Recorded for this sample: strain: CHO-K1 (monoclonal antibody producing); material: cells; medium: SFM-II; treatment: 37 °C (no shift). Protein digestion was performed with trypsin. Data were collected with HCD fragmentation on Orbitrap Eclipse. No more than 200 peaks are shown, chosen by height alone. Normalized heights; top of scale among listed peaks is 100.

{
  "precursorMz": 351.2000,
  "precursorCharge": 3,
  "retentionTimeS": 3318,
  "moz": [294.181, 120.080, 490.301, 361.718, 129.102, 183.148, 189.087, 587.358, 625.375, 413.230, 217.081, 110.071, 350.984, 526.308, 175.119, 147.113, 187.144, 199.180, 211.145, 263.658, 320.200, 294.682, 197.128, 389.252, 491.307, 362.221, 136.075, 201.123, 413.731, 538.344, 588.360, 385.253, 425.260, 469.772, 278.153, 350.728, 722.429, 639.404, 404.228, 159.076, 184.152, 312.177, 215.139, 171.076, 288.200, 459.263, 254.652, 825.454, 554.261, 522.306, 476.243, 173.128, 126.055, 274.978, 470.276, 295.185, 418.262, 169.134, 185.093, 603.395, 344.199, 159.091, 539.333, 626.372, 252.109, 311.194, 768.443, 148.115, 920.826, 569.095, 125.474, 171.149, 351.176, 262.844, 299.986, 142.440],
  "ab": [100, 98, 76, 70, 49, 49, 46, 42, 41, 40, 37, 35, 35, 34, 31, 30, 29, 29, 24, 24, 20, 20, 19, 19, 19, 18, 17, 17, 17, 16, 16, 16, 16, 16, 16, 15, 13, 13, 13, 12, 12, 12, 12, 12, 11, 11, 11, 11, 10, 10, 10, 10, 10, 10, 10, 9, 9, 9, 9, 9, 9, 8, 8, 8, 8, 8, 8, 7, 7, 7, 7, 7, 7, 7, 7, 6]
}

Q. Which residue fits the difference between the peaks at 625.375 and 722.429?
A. The two peaks differ by 97.054; this matches proline (P), residue mass 97.053.

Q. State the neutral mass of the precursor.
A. A neutral mass of 1050.578 Da follows from (m/z − 1.00728) × 3.

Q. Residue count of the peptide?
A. Length: 9 residues.

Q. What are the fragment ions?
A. 361.718 (y6 2+), 189.087 (a2), 625.375 (y5), 217.081 (b2), 110.071 (immonium H), 175.119 (y1), 362.221 (y6 2+ 13C), 538.344 (y4), 425.260 (y3), 722.429 (y6), 312.177 (y2), 418.262 (y7 2+), 626.372 (y5 13C)

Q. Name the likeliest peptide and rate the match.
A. {"SELPSLIHR": "confident, 99%"}

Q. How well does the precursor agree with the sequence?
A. m/z calculated: 351.2013. Resulting error: -3.8 ppm.